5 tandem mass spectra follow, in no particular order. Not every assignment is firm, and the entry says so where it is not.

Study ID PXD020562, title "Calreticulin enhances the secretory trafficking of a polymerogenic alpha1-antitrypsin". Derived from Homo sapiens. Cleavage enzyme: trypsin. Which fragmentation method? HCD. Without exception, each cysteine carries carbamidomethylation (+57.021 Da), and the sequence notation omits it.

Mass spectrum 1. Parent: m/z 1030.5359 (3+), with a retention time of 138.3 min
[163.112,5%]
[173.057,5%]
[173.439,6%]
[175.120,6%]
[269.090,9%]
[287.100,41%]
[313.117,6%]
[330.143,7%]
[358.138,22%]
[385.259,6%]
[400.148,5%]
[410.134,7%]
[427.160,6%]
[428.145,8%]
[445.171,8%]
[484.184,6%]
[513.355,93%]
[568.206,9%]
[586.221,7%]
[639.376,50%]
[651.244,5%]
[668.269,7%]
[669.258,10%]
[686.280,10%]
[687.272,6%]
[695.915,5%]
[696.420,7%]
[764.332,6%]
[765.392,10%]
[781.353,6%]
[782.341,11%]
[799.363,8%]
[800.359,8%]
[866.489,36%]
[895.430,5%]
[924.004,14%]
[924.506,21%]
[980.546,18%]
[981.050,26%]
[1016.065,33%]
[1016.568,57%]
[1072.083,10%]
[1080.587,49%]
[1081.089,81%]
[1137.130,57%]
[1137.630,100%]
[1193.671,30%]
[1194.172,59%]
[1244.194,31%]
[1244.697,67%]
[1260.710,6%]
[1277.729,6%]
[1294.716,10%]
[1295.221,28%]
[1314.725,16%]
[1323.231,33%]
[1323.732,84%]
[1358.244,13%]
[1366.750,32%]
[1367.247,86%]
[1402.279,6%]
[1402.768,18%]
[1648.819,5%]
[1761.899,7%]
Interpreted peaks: -
Assignment: unknown

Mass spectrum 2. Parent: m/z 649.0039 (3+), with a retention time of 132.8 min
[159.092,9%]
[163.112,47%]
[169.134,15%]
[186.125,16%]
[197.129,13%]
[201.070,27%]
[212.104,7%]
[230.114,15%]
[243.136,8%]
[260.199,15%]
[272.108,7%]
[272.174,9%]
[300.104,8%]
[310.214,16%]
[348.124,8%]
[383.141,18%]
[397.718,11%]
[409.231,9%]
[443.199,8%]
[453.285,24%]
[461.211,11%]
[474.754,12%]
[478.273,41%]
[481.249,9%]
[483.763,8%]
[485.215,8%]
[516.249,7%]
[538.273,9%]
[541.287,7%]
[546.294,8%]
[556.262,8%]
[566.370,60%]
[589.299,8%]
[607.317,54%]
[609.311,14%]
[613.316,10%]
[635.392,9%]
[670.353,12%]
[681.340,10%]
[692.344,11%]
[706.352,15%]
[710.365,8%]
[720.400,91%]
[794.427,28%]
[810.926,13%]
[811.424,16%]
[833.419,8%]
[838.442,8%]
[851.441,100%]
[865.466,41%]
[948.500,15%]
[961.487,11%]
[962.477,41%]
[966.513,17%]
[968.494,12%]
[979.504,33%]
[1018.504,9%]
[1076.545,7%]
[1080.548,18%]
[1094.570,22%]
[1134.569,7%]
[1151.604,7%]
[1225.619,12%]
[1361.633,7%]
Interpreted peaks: -
Assignment: unidentified

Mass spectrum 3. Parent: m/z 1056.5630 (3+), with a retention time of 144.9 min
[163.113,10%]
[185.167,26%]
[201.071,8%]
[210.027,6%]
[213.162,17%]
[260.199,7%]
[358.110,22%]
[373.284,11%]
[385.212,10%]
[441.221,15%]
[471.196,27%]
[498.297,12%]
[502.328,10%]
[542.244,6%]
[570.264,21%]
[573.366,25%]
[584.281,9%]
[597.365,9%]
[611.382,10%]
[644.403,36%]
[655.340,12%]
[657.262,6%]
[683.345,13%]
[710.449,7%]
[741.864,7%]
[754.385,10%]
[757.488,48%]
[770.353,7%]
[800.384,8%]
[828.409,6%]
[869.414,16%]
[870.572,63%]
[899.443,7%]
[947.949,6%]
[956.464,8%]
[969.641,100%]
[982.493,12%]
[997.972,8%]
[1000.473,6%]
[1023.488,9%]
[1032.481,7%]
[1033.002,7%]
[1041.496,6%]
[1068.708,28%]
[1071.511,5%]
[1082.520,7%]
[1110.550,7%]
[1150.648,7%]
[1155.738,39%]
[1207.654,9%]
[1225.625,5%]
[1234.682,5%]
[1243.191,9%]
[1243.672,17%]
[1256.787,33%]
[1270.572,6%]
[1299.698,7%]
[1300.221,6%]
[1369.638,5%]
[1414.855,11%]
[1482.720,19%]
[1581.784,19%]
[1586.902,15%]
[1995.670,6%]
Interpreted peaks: -
Assignment: unassigned

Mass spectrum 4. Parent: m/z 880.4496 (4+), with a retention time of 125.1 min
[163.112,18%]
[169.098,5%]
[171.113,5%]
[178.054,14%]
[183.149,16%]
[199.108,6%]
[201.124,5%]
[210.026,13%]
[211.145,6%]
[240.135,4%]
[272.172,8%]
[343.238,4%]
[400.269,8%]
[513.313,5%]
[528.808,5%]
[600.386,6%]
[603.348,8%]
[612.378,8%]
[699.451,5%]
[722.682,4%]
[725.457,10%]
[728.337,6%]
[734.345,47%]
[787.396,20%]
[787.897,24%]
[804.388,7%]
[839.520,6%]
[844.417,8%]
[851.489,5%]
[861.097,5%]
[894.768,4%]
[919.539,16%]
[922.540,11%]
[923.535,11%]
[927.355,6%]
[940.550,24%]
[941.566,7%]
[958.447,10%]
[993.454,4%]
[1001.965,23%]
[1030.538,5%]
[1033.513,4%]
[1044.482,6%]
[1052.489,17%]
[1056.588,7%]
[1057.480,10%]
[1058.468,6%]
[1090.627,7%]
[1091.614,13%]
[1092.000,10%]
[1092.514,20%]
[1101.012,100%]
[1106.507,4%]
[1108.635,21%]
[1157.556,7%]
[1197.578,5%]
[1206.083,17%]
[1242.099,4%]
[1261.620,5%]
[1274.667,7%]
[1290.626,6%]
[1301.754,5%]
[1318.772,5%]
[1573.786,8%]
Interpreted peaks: -
Assignment: no confident match

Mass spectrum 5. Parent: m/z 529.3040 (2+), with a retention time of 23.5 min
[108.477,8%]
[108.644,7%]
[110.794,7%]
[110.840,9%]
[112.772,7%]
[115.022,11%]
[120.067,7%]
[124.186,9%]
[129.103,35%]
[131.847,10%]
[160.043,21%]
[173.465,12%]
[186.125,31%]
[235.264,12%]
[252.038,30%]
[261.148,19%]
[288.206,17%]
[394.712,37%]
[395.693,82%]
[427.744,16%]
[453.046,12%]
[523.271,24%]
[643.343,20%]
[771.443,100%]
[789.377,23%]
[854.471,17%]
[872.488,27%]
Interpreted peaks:
643.343 → y7
771.443 → y8 +K
872.488 → y9 +T
186.125 → b2 +KG
854.471 → b9
427.744 → b9^2
129.103 → y1-18
Assignment: KGTKAPQ[Deamidated]AAGK
P(correct): 50%
Other contenders: none of these, probability 50%